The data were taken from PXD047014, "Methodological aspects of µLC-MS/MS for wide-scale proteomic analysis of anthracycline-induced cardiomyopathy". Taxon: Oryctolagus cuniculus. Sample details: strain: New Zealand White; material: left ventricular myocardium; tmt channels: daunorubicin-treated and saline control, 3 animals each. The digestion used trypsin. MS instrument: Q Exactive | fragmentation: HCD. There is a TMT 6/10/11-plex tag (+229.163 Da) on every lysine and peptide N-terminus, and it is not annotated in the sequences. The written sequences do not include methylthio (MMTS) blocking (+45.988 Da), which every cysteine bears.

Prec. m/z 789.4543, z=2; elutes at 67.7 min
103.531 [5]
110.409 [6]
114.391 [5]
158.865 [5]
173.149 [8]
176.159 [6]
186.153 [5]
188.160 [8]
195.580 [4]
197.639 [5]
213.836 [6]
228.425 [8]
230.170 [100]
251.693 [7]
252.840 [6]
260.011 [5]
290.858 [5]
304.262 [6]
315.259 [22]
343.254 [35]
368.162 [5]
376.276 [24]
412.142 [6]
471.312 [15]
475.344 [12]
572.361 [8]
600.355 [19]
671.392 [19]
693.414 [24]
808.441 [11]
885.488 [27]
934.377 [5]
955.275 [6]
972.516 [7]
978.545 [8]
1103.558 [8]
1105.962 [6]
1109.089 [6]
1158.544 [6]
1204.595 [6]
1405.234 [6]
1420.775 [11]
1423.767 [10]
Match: LQEAVDSMVK
Match confidence: 99%
PTMs: only the fixed ones
Bond coverage: 9 of 9
Species: Oryctolagus cuniculus
Order taken from the database: none
Fragment matches:
376.28 y1
475.34 y2
693.41 y4
808.44 y5
978.55 y7
343.25 b1
471.31 b2
600.36 b3
671.39 b4
885.49 b6
972.52 b7
1103.56 b8
315.26 a1
572.36 a3
230.17 tag ion